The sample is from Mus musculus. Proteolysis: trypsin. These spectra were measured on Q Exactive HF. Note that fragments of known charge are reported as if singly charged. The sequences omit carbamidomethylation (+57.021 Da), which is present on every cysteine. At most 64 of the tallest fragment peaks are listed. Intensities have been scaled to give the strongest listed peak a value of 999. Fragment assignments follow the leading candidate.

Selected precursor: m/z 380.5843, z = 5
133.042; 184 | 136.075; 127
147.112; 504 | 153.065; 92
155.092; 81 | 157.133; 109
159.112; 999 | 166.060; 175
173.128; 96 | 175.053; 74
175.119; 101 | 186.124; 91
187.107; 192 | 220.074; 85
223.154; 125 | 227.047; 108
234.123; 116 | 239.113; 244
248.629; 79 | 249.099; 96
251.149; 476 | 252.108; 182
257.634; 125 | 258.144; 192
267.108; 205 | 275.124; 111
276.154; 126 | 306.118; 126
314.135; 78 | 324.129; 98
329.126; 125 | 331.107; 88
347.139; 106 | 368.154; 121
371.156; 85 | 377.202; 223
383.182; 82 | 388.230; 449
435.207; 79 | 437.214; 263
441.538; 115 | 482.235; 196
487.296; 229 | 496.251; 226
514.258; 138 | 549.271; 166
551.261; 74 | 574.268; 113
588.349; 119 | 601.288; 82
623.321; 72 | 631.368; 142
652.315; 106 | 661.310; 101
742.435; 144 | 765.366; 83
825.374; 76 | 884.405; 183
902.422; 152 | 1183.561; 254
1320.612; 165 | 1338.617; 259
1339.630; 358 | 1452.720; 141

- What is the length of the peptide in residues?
  Residue count: 16.

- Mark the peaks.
  133.042 imm(C(cam))
147.112 y1
248.629 y4-H2O++
257.634 y4++
258.144 y2-H2O
276.154 y2
306.118 internal HEG-H2O
324.129 internal HEG
329.126 internal CSV-H2O
331.107 b3-H2O
347.139 internal CSV
368.154 internal HTE
377.202 y3
383.182 y6++
437.214 internal LHEG
496.251 y4-H2O
514.258 y4
601.288 y10++
661.310 y11-NH3++
765.366 y6
902.422 y7
1183.561 y10-H2O
1320.612 y11-H2O
1338.617 y11
1339.630 y11 isotope

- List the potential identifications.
  * TCSVLHEGLHNHHTEK	99%

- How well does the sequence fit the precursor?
  Since the calculated m/z is 380.5843, the error works out to -0.1 ppm.

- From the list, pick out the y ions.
  y1, y2, y3, y4, y6, y7, y10 and y11.

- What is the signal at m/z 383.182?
  The peak at m/z 383.182 is the ion y6++, which here means the last 6 residues (NHHTEK), charge 2+.